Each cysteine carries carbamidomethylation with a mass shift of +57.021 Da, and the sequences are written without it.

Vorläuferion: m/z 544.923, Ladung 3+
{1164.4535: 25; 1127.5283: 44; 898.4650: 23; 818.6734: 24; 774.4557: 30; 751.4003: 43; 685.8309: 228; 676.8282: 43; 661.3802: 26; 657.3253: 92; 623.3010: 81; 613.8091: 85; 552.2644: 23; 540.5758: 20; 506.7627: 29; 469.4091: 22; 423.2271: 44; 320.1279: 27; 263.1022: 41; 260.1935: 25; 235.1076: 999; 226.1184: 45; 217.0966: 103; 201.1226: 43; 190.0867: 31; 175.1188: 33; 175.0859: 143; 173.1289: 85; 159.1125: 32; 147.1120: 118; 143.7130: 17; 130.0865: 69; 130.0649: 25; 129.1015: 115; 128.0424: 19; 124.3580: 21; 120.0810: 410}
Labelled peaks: 120.0810 = immonium F, 129.1015 = y1-H2O, 130.0865 = y1-NH3, 147.1120 = y1, 235.1076 = a2, 263.1022 = b2, 320.1279 = b3, 423.2271 = y3, 506.7627 = y8²⁺, 552.2644 = y4, 613.8091 = y10²⁺, 623.3010 = y5, 657.3253 = y11²⁺, 676.8282 = y12-H2O²⁺, 685.8309 = y12²⁺, 751.4003 = y6, 898.4650 = y7, 1127.5283 = y9
Leading candidate: DFGSVDNFKAEFEK
Confidence: 99%
Modifications: none
Chemical formula: C74H105N17O25
Theoretical neutral mass: 1631.7468 Da
Matched intensity: 77%
Bond coverage: 11 of 13
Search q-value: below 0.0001
Protein: Superoxide dismutase [Mn] (sodA, P66828)
Organism: Escherichia coli
Precursor neutral mass: 1631.747 Da
Residues whose order the peaks leave open: D1-F2, F12-E13

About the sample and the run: Species listed for the study: Escherichia coli and Bacillus subtilis subsp. subtilis 6051-HGW. Conditions of this sample: strain: K12; material: cells; medium: M9 minimal medium with glucose; treatment: glucose-2-13C labeling; dose: 0% 13C2 glucose (natural abundance). Proteins were proteolysed with trypsin. MS instrument: Q Exactive Plus | fragmentation: HCD.